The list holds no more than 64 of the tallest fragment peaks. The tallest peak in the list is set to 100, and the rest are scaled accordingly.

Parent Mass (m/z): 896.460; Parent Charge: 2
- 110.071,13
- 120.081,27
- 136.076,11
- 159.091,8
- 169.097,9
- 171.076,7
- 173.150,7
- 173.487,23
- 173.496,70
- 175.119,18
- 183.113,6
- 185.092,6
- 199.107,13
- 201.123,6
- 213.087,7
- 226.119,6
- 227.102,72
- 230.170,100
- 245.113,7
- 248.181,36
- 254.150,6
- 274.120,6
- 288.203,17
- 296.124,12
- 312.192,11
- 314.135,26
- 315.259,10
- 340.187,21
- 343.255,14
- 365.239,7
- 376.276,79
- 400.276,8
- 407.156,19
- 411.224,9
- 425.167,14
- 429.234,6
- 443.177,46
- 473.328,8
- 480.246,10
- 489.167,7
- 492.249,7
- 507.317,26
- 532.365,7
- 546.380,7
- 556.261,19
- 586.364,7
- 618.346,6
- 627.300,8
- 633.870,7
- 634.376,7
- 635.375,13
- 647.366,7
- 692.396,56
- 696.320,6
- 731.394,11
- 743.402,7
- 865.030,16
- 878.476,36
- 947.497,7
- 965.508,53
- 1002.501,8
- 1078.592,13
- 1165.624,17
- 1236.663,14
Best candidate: [Acetyl]-SSPEIASLSWGQMK[TMT6plex]
ID confidence: high, 98%
PTMs: acetylation on the N-terminus and a TMT 6/10/11-plex tag on K14; Explained intensity: 61%; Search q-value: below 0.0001; From protein: Mth938 domain-containing protein (AAMDC, A0A4X1U924); Position in protein: 9-22; Protein's organism: Sus scrofa; Residues whose order the peaks leave open: S1-P3
Interpreted peaks:
W immonium 159.091
internal SL-H2O 183.113
internal SP 185.092
internal PE-CO 199.107
internal SL 201.123
internal PE 227.102
cleaved tag 230.170
internal SW 274.120
b3-H2O 296.124
b3 314.135
internal PEI 340.187
y1 376.276
internal PEIA 411.224
b4-H2O 425.167
b4 443.177
y2 507.317
b5 556.261
y3-NH3 618.346
b6 627.300
y3 635.375
y4 692.396
b7-H2O 696.320
y5 878.476
y6-H2O 947.497
y6 965.508
y7 1078.592
y8 1165.624
y9 1236.663

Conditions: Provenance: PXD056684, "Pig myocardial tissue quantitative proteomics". Source species: Sus scrofa domesticus. The enzyme used for digestion was trypsin. These are HCD spectra acquired on Orbitrap Fusion.